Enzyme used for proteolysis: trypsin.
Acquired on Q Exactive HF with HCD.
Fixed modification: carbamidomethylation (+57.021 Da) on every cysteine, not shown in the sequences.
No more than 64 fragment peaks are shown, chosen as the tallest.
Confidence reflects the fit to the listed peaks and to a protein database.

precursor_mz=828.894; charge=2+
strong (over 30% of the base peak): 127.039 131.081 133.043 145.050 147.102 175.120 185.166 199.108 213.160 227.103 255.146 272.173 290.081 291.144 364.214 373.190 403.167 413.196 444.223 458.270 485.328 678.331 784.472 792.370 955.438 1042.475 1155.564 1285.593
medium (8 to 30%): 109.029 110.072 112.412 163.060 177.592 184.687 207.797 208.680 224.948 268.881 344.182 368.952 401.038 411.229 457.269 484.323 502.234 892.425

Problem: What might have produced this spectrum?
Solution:
#1 LVCELSYNPHGPDR (0.99)

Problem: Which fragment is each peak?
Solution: 110.072 [immonium H], 133.043 [immonium C(cam)], 175.120 [y1], 185.166 [a2], 213.160 [b2], 373.190 [b3], 403.167 [internal CEL], 444.223 [y4], 502.234 [b4], 678.331 [y6], 792.370 [y7], 955.438 [y8], 1042.475 [y9], 1155.564 [y10]